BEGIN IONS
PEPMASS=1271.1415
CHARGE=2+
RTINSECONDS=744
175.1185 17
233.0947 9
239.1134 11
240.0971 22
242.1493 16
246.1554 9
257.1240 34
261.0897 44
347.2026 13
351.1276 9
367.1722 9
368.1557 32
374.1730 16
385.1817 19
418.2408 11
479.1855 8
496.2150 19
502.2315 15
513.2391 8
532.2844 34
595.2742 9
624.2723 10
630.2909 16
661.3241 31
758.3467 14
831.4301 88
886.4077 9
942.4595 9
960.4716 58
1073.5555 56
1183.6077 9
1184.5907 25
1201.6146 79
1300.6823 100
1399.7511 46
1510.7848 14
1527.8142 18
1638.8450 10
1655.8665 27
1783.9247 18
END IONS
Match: MELQQQQQQVVQLEGLENATAR - 99%
Calculated mass: 2540.2653 Da; Mass error: +1.2 ppm; Backbone bonds with an ion: 19 of 21; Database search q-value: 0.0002
Peak annotations: y1 175.1185; a2 233.0947; internal LQ 242.1493; y2 246.1554; internal QQ 257.1240; b2 261.0897; y3 347.2026; b3 374.1730; internal QQQ 385.1817; y4 418.2408; b4 502.2315; internal QQQQ 513.2391; y5 532.2844; b5 630.2909; y6 661.3241; b6 758.3467; y8 831.4301; b7 886.4077; y9-H2O 942.4595; y9 960.4716; y10 1073.5555; y11-H2O 1183.6077; y11-NH3 1184.5907; y11 1201.6146; y12 1300.6823; y13 1399.7511; y14-NH3 1510.7848; y14 1527.8142; y15-NH3 1638.8450; y15 1655.8665; y16 1783.9247

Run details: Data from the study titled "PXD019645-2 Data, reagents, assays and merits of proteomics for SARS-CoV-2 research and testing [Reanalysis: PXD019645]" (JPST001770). The study provides deep-scale proteomes of cell lines used in SARS-CoV-2 research (Calu-3, Caco-2, ACE2-transfected A549 and Vero E6) and follows proteome changes in Vero E6 cells on viral infection. It also builds spectral libraries for DIA and PRM assays of SARS-CoV-2 proteins. enzyme=trypsin. The mass spectrometer used for acquisition was Orbitrap Fusion Lumos.